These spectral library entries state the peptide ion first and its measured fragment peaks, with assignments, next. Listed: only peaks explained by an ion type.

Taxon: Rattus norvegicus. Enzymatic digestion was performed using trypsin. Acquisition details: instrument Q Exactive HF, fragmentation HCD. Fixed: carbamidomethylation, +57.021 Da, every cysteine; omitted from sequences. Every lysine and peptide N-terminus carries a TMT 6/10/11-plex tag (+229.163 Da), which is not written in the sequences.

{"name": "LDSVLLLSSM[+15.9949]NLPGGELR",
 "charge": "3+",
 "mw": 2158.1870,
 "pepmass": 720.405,
 "msms": [[102.055, 7, "E immonium"], [175.119, 10, "y(1)"], [199.181, 3, "int(LL-CO)"], [201.124, 5, "int(LS)"], [227.175, 3, "int(LL)"], [230.171, 11, "intact tag"], [235.075, 3, "int(SM[+15.9949])"], [243.135, 5, "int(EL)"], [262.087, 5, "int(M[+15.9949]N)"], [288.204, 12, "y(2)"], [314.675, 5, "y(6)++"], [341.148, 3, "int(PGGE)"], [343.255, 4, "b(1)"], [349.119, 6, "int(SM[+15.9949]N)"], [375.171, 3, "int(M[+15.9949]NL)"], [436.150, 3, "int(SSM[+15.9949]N)"], [458.281, 5, "b(2)"], [531.288, 5, "y(5)"], [545.309, 5, "b(3)"], [611.315, 5, "y(6)-NH3"], [616.390, 4, "a(4)"], [628.343, 100, "y(6)"], [644.383, 28, "b(4)"], [741.422, 7, "y(7)"], [757.467, 58, "b(5)"], [838.447, 3, "y(8)-NH3"], [855.468, 16, "y(8)"], [870.553, 53, "b(6)"], [938.503, 4, "y(9)-CH4SO"], [983.640, 17, "b(7)"], [1002.515, 6, "y(9)"], [1025.534, 5, "y(10)-CH4SO"], [1052.653, 4, "b(8)-H2O"], [1089.536, 8, "y(10)"], [1112.571, 12, "y(11)-CH4SO"], [1139.698, 2, "b(9)-H2O"], [1176.573, 8, "y(11)"]]}
Posterior probability: 99%

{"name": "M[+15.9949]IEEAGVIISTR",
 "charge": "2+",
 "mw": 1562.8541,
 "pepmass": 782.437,
 "msms": [[112.088, 1, "R-NH3 immonium"], [158.093, 1, "y(1)-NH3"], [175.119, 10, "y(1)"], [230.170, 11, "intact tag"], [346.171, 1, "y(3)-NH3"], [363.198, 1, "y(3)"], [377.206, 2, "b(1)"], [555.334, 2, "b(3)-CH4SO"], [745.456, 1, "y(7)"], [748.379, 1, "b(4)"], [750.437, 100, "precursor-CH4SO++"], [773.419, 3, "precursor-H2O++"], [773.913, 4, "precursor-NH3++"], [774.413, 5, "precursor-NH3++ isotope"], [816.502, 2, "y(8)"], [876.434, 1, "b(6)"], [911.511, 2, "b(7)-CH4SO"], [945.538, 2, "y(9)"], [975.506, 2, "b(7)"], [1024.591, 1, "b(8)-CH4SO"], [1074.580, 2, "y(10)"], [1088.577, 1, "b(8)"], [1187.672, 2, "y(11)"], [1270.701, 1, "b(10)-H2O"]]}
Posterior probability: 99%

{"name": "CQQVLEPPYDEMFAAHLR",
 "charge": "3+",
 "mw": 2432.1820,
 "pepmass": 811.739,
 "msms": [[101.072, 8, "Q immonium"], [102.056, 12, "E immonium"], [110.072, 31, "H immonium"], [120.081, 22, "F immonium"], [133.043, 5, "C(cam) immonium"], [136.076, 22, "Y immonium"], [175.119, 22, "y(1)"], [230.171, 53, "intact tag"], [243.135, 8, "int(LE)"], [288.204, 8, "y(2)"], [358.179, 6, "int(PPY)"], [376.149, 8, "int(PYD)"], [390.200, 7, "b(1)"], [425.264, 7, "y(3)"], [473.203, 15, "int(PPYD)"], [496.301, 10, "y(4)"], [518.262, 13, "b(2)"], [567.337, 14, "y(5)"], [602.243, 11, "int(PPYDE)"], [618.331, 5, "a(3)"], [646.319, 59, "b(3)"], [675.317, 19, "y(11)++"], [717.391, 11, "a(4)"], [723.847, 100, "y(12)++"], [745.388, 70, "b(4)"], [845.450, 15, "y(7)"], [858.472, 48, "b(5)"], [959.519, 15, "a(6)"], [974.490, 19, "y(8)"], [987.515, 99, "b(6)"], [1089.519, 19, "y(9)"], [1252.581, 13, "y(10)"], [1349.635, 32, "y(11)"], [1446.686, 34, "y(12)"]]}
Posterior probability: 99%